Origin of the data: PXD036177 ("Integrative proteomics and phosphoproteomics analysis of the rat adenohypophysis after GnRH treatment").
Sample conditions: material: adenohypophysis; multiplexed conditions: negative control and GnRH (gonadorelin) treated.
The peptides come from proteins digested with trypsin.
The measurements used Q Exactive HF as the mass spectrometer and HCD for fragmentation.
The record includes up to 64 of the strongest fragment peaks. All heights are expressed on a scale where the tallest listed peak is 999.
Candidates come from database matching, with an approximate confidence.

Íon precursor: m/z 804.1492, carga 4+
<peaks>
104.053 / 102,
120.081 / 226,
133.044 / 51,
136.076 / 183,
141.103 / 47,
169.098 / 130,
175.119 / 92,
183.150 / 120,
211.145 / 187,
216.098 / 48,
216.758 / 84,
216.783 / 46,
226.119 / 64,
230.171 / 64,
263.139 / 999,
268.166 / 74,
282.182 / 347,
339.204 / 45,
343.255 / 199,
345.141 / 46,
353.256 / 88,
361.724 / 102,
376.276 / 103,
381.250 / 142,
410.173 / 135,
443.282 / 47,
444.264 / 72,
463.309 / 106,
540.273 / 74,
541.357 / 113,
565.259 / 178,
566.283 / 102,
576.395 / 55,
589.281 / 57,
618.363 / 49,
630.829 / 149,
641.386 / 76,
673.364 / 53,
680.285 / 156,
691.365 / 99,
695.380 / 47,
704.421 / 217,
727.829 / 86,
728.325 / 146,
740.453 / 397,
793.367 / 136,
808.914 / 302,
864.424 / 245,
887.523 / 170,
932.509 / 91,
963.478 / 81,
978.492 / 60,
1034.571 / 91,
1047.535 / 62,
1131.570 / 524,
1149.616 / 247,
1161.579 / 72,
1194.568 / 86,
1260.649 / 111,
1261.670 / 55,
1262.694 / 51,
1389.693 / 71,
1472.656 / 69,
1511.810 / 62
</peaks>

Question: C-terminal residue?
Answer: Arginine [R].

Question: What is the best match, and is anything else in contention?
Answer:
1. [TMT6plex]-LPTYC[Carbamidomethyl]NTDYDMVPLAVPAVALDSSTDR: near certain, 99%

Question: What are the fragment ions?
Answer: 104.05 (Imm-M) | 133.04 (Imm-C(cam)) | 136.08 (Imm-Y) | 175.12 (y1) | 230.17 (tag ion) | 268.17 (int AVP) | 282.18 (int PLA) | 339.20 (int AVPA) | 343.26 (b1) | 381.25 (int VPLA) | 541.36 (b3) | 565.26 (y5) | 566.28 (y11²⁺) | 680.29 (y6) | 704.42 (b4) | 793.37 (y7) | 963.48 (y9) | 978.49 (b6) | 1131.57 (y11) | 1194.57 (b8) | 1472.66 (b10) | 1511.81 (y15)

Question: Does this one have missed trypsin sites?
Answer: Count: 0.

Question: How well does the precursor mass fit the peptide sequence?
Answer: The error is +3.2 ppm, given a calculated m/z of 804.1466.

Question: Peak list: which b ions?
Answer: b1, b3, b4, b6, b8 and b10.